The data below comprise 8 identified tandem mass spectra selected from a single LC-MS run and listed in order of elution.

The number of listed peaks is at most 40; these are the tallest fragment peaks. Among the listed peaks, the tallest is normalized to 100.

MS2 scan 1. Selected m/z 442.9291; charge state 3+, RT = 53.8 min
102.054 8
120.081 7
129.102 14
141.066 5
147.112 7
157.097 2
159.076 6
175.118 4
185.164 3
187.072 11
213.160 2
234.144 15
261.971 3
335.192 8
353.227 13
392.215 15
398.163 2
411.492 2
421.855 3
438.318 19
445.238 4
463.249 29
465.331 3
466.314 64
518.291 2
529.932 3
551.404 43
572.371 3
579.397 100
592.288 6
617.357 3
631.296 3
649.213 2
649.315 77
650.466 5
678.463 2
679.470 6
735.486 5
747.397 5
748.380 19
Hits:
1. RPVLLVGEAGTSK (0.99)
Molecular formula: C58H103N17O18
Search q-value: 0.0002
Source protein: Dynein-1, subspecies f (Dhc98D, Q9VAV5)
Residues whose order the peaks leave open: R1-V3
Assigned peaks:
147.112	y1
234.144	y2
335.192	y3
392.215	y4
463.249	y5
592.288	y6
649.315	y7
748.380	y8
353.227	b3
466.314	b4
579.397	b5
678.463	b6
735.486	b7
129.102	y1-H2O
445.238	y5-H2O
631.296	y7-H2O
438.318	a4
551.404	a5
650.466	a6
141.066	internal-GT-H2O
157.097	internal-VG
159.076	internal-GT
185.164	internal-VL-CO
187.072	internal-GE
213.160	internal-VL
102.054	imm. E

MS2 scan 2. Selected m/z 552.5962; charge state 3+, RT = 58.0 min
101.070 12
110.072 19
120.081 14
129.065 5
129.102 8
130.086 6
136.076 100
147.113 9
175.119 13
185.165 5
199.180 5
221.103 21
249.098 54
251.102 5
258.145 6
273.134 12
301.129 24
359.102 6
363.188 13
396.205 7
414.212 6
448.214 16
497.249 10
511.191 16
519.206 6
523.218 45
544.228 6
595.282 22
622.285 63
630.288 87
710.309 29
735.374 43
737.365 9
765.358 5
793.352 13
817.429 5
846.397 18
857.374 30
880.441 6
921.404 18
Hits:
1. HYLTDYQIVC(cam)SEK (0.99)
Molecular formula: C73H110N18O24S
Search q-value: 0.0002
Source protein: Male fertility factor kl3 (kl-3, A8Y5B7)
Residues whose order the peaks leave open: H1-Y2, T4-D5, S11-E12
Assigned peaks:
147.113	y1
363.188	y3
523.218	y4
622.285	y5
735.374	y6
301.129	b2
414.212	b3
630.288	b5
793.352	b6
921.404	b7
129.102	y1-H2O
130.086	y1-NH3
258.145	y2-H2O
846.397	y7-NH3
396.205	b3-H2O
497.249	b4-H2O
273.134	a2
765.358	a6
101.070	imm. Q
110.072	imm. H
136.076	imm. Y

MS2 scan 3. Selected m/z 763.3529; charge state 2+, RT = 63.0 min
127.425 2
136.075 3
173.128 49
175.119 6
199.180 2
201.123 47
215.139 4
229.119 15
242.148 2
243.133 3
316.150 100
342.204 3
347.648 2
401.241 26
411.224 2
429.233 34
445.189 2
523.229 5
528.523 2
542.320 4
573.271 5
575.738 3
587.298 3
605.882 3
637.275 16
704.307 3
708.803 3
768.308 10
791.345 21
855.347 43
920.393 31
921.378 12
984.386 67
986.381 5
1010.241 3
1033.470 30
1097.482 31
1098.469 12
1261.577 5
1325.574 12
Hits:
1. SIDIIESMNSM(ox)NR (0.99)
Molecular formula: C60H104N18O24S2
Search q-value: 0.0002
Source protein: Male fertility factor kl3 (kl-3, A8Y5B7)
Residues whose order the peaks leave open: S1-I2, S10-N12
Assigned peaks:
175.119	y1
523.229	y4
637.275	y5
768.308	y6
855.347	y7
984.386	y8
1097.482	y9
1325.574	y11
201.123	b2
316.150	b3
429.233	b4
542.320	b5
573.271	y5-CH4SO
791.345	y7-CH4SO
920.393	y8-CH4SO
1033.470	y9-CH4SO
1261.577	y11-CH4SO
411.224	b4-H2O
173.128	a2
401.241	a4
215.139	internal-IE-CO
229.119	internal-ID
243.133	internal-IE
342.204	internal-IDI

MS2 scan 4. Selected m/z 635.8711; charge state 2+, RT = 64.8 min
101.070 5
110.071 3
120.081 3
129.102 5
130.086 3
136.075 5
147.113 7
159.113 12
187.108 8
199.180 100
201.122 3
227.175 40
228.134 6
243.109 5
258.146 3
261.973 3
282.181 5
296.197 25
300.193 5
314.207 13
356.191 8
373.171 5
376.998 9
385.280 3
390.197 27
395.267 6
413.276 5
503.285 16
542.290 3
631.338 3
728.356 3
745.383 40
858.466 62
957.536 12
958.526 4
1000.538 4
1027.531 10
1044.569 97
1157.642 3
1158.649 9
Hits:
1. ILSVLNQINEK (0.99)
Molecular formula: C56H99N15O18
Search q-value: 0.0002
Source protein: Male fertility factor kl5 (kl-5, Q5LJN5)
Residues whose order the peaks leave open: N9-E10
Assigned peaks:
147.113	y1
390.197	y3
503.285	y4
631.338	y5
745.383	y6
858.466	y7
957.536	y8
1044.569	y9
1157.642	y10
227.175	b2
314.207	b3
413.276	b4
129.102	y1-H2O
130.086	y1-NH3
258.146	y2-H2O
373.171	y3-NH3
728.356	y6-NH3
1027.531	y9-NH3
296.197	b3-H2O
395.267	b4-H2O
199.180	a2
385.280	a4
159.113	internal-SV-CO
187.108	internal-SV
201.122	internal-LS
228.134	internal-LN
243.109	internal-NQ
282.181	internal-LSV-H2O
300.193	internal-LSV
356.191	internal-LNQ
101.070	imm. Q

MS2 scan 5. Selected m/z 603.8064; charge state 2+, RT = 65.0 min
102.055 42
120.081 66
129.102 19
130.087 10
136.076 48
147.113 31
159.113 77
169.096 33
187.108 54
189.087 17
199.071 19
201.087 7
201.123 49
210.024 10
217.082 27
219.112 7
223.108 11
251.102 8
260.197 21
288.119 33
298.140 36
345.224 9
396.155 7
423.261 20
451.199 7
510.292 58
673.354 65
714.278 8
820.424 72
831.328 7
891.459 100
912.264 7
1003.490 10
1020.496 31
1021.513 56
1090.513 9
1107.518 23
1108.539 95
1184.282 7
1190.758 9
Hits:
1. VSEAFYSYLK (0.99)
Molecular formula: C58H83N11O17
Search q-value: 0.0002
Source protein: Dynein axonemal heavy chain 7 (Dhc36C, A0A6H2EJG3)
Residues whose order the peaks leave open: V1-S2
Assigned peaks:
147.113	y1
260.197	y2
423.261	y3
510.292	y4
673.354	y5
820.424	y6
891.459	y7
1020.496	y8
187.108	b2
129.102	y1-H2O
130.087	y1-NH3
1090.513	y9-NH3
169.096	b2-H2O
298.140	b3-H2O
159.113	a2
189.087	internal-SE-CO
199.071	internal-SE-H2O
201.087	internal-EA
217.082	internal-SE
219.112	internal-AF
223.108	internal-YS-CO
251.102	internal-YS
288.119	internal-SEA
102.055	imm. E
120.081	imm. F
136.076	imm. Y

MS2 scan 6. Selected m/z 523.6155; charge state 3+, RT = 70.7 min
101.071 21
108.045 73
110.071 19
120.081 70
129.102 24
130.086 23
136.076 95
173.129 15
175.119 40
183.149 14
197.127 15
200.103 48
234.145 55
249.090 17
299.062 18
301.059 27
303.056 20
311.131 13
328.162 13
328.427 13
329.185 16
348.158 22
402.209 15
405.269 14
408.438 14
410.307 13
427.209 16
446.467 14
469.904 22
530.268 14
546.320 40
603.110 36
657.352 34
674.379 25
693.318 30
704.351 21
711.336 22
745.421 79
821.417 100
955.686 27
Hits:
1. M(ox)TVLYSLAQAQLSK (0.99)
Molecular formula: C69H117N17O22S
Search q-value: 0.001
Source protein: Dynein-1, subspecies f (Dhc98D, Q9VAV5)
Residues whose order the peaks leave open: M1-T2, L4-S6, A10-L12, S13-K14
Assigned peaks:
234.145	y2
546.320	y5
674.379	y6
745.421	y7
249.090	b2
348.158	b3
711.336	b6
129.102	y1-H2O
130.086	y1-NH3
657.352	y6-NH3
329.185	y6-NH3++
693.318	b6-H2O
328.162	internal-QAQ
101.071	imm. Q
136.076	imm. Y

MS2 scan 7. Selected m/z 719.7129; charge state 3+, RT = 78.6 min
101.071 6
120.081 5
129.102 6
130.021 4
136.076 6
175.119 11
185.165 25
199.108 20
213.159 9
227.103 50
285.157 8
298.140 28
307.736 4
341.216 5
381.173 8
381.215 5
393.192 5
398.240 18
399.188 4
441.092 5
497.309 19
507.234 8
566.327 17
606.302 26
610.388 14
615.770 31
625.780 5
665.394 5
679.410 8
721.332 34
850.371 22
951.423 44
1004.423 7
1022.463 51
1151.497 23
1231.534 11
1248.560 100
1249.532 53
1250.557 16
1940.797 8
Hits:
1. VIQGVLLSVPEATEDVNSMR (0.99)
Molecular formula: C92H157N25O32S
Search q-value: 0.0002
Source protein: Dynein axonemal heavy chain 7 (Dhc36C, A0A6H2EJG3)
Residues whose order the peaks leave open: V1-I2, L7-V9, S18-M19
Assigned peaks:
175.119	y1
393.192	y3
507.234	y4
606.302	y5
721.332	y6
850.371	y7
951.423	y8
1022.463	y9
1151.497	y10
1248.560	y11
213.159	b2
341.216	b3
398.240	b4
497.309	b5
610.388	b6
1231.534	y11-NH3
615.770	y11-H2O++
381.215	b4-NH3
185.165	a2
199.108	internal-PE-CO
227.103	internal-PE
285.157	internal-QGV
298.140	internal-PEA
399.188	internal-PEAT
101.071	imm. Q

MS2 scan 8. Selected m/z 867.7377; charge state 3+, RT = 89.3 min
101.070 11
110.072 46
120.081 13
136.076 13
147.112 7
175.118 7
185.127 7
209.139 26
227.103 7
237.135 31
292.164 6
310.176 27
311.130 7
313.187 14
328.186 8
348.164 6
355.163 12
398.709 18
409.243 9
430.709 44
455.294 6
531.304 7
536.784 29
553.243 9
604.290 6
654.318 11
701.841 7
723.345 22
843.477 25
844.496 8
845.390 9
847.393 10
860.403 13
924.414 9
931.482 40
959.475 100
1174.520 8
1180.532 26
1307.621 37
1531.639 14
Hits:
1. HVEPLM(ox)HVIVDDFEEEIM(ox)C(cam)VK (0.90)
Molecular formula: C113H177N27O37S3
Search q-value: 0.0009
Source protein: Male fertility factor kl5 (kl-5, Q5LJN5)
Residues whose order the peaks leave open: H1-V2, E3-M6, V10-E14, E15-I17, M18-V20
Assigned peaks:
147.112	y1
553.243	y4
924.414	y7
237.135	b2
723.345	b6
860.403	b7
430.709	b7++
959.475	b8
536.784	b9++
1174.520	y19-NH3++
348.164	b3-H2O
209.139	a2
931.482	a8
227.103	internal-EP
328.186	internal-IVD
110.072	imm. H
120.081	imm. F

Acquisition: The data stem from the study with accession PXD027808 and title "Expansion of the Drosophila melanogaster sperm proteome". Sample species: Drosophila melanogaster. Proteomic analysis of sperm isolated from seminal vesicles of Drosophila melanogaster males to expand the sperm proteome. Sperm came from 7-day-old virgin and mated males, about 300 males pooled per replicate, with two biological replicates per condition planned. Conditions of this sample: strain: w1118; material: sperm from seminal vesicles; time: 7 days old; medium: cornmeal medium. Protease for the digest: trypsin. Acquired on Q Exactive.